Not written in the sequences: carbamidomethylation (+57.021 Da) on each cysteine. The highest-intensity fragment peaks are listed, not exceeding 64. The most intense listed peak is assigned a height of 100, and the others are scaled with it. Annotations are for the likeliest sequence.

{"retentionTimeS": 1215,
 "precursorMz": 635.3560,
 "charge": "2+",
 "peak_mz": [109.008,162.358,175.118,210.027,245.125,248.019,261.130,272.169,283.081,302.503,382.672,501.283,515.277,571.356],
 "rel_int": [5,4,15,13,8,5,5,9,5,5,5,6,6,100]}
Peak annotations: y1 +R (175.118), y2 +P (272.169), y5 +VSI (571.356)
Call: VLELDEVSIPR [doubtful, 30%]

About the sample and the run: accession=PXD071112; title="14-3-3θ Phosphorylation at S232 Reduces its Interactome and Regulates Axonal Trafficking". Sample from Mus musculus. The peptides result from digestion with trypsin. For these measurements the instrument was LTQ Orbitrap Velos and fragmentation was done by HCD.